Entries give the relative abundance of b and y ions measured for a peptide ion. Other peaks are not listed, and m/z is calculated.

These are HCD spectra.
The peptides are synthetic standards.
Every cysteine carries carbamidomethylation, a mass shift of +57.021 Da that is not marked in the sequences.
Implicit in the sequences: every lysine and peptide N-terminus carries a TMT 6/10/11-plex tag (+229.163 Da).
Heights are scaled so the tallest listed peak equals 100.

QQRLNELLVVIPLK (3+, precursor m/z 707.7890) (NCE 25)
1535.947 ... 3.0 (b11); 1422.863 ... 2.0 (b10);
1323.795 ... 2.0 (b9); 1010.718 ... 1.0 (y7);
897.633 ... 4.0 (y6); 873.546 ... 1.0 (b13 2+);
798.565 ... 10.0 (y5); 768.477 ... 100.0 (b11 2+);
711.935 ... 64.0 (b10 2+); 699.497 ... 15.0 (y4);
662.401 ... 35.0 (b9 2+); 612.867 ... 16.0 (b8 2+);
586.413 ... 84.0 (y3); 556.325 ... 4.0 (b7 2+);
499.783 ... 3.0 (b6 2+); 489.360 ... 2.0 (y2);
376.276 ... 4.0 (y1); 350.252 ... 5.0 (y4 2+);
293.710 ... 15.0 (y3 2+)

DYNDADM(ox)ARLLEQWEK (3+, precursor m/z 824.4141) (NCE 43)
1174.667 ... 6.0 (y7); 1061.583 ... 10.0 (y6);
948.499 ... 12.0 (y5); 923.394 ... 56.0 (b6);
819.456 ... 18.0 (y4); 808.367 ... 19.0 (b5);
737.330 ... 84.0 (b4); 701.406 ... 16.0 (y9 2+);
691.398 ... 34.0 (y3); 665.888 ... 5.0 (y8 2+);
622.303 ... 25.0 (b3); 508.260 ... 22.0 (b2);
505.318 ... 34.0 (y2); 376.276 ... 100.0 (y1);
346.202 ... 8.0 (y3 2+); 345.197 ... 91.0 (b1);
253.163 ... 3.0 (y2 2+)

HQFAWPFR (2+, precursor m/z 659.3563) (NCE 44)
951.484 ... 18.0 (y7); 899.473 ... 9.0 (b5);
823.425 ... 16.0 (y6); 713.393 ... 48.0 (b4);
676.357 ... 13.0 (y5); 642.356 ... 44.0 (b3);
605.319 ... 17.0 (y4); 495.288 ... 55.0 (b2);
419.240 ... 41.0 (y3); 367.229 ... 64.0 (b1);
357.200 ... 6.0 (b4 2+); 322.187 ... 10.0 (y2);
175.119 ... 100.0 (y1)